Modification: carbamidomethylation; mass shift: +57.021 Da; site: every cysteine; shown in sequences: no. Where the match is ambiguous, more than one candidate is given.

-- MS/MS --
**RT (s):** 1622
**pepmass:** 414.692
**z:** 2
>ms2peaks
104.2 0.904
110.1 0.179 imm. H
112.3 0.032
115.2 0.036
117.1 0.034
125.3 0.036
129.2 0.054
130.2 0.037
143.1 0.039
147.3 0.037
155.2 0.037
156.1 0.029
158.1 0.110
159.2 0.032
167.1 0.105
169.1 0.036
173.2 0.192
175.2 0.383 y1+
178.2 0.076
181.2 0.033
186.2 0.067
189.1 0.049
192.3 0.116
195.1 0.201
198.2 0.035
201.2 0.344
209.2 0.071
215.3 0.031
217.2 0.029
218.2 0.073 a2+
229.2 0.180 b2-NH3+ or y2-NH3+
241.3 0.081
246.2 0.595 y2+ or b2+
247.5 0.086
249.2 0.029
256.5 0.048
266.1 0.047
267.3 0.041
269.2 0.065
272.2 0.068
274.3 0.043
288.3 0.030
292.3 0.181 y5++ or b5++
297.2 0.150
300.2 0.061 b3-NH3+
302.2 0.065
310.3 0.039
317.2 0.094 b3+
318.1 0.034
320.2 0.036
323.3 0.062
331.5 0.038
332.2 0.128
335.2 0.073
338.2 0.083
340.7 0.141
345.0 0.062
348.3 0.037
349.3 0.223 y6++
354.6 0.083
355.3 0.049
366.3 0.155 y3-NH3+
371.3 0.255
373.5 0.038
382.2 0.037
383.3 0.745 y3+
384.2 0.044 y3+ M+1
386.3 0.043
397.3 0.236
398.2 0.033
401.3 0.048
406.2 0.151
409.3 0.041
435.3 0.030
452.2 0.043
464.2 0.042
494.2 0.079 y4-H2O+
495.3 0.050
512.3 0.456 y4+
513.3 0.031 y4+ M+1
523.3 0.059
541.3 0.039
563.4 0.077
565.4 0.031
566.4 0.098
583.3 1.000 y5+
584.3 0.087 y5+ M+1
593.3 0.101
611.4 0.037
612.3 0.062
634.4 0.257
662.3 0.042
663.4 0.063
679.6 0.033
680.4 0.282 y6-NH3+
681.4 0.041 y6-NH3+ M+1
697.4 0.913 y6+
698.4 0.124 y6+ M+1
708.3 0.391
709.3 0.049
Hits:
- MNAEHAR (0.99)
Mods: none | Formula: C32H53N13O11S | Calculated monoisotopic mass: 827.3708 Da | Share of listed intensity explained: 47% | Observed mass: 827.369 Da

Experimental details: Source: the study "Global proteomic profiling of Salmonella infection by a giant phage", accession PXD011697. Sample details: organism: Salmonella enterica serovar Typhimurium; material: cells; medium: M9CA medium with glucose. The peptides come from proteins digested with trypsin. Instrument = Orbitrap Fusion Lumos. Fragment masses are of low resolution, good to about 0.5 m/z.